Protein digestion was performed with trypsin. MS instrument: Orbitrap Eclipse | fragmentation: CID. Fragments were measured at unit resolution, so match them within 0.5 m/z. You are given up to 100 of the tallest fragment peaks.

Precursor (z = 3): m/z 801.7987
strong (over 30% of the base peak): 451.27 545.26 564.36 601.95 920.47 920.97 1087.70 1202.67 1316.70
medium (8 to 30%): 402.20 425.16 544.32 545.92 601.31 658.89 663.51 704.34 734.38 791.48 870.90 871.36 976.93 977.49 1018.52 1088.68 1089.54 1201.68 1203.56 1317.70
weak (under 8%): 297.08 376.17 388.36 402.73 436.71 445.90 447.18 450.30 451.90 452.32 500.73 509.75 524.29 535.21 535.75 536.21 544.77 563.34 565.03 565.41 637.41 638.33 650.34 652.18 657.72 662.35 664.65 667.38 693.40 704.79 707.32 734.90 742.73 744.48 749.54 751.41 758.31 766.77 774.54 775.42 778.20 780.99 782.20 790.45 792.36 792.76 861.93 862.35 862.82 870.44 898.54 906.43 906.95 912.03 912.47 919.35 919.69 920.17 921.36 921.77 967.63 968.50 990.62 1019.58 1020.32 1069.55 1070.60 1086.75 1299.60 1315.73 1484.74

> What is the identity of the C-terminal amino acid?
It is lysine (K).

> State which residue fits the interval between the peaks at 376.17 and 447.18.
The spacing comes out at 71.01. That corresponds to alanine (A), residue mass 71.04.

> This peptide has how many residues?
The peptide is 18 residues long.

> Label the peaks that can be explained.
451.27	y1 +K[TMTpro]
564.36	y2 +I
663.51	y3 +V
791.48	y4 +Q
919.69	y5 +Q
990.62	y6 +A
1087.70	y7 +P
544.32	y7++
1201.68	y8 +N
601.31	y8++
693.40	y10++ +AL
376.17	b1 +[TMTpro]-A
447.18	b2 +A
704.34	b5 +GAE
402.20	b6++ +V
1018.52	b8 +SQ
545.26	b9++ +A
1202.67	b10 +L
601.95	b10++
1316.70	b11 +N
658.89	b11++
707.32	b12++ +P
1484.74	b13 +A
870.90	b15++ +QQ
920.47	b16++ +V
976.93	b17++ +I
734.38	b13-H2O++ or b13-NH3++
664.65	y3 M+1
792.36	y4 M+1
1019.58	b8 M+1
1088.68	y7 M+1
1203.56	b10 M+1
1317.70	b11 M+1

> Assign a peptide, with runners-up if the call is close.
{"[TMTpro]-AAGAEVSQALNPAQQVIK[TMTpro]": 0.99}

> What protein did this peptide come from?
Signal recognition particle protein (ffh, A0A291QGU9), residues 59 to 76.

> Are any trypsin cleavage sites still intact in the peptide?
None present.